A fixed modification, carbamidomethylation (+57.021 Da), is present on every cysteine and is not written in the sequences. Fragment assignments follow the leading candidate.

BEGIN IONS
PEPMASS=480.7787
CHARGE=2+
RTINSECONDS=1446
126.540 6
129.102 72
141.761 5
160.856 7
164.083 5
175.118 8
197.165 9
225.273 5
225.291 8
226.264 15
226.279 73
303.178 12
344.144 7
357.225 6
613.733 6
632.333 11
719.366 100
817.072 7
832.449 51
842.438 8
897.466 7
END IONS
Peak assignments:
175.12 → y1 +R
303.18 → y2 +Q
632.33 → y5 +SLE
719.37 → y6 +S
832.45 → y7 +L
Call: KLSSLEQR
Match confidence: confident
Elemental formula: C40H73N13O14
Calculated mass: 959.5400 Da
Mass error: +3.0 ppm
Explained intensity: 43%
Bonds covered: 5 of 7
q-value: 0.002
Observed mass: 959.543 Da

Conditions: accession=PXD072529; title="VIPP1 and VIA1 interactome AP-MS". Species listed for the study: Synechocystis sp. PCC 6803 and Chlamydomonas reinhardtii. The sample: extract: co-immunoprecipitation eluate, in-gel trypsin digest. The proteins underwent trypsin digestion. Fragmentation used: HCD.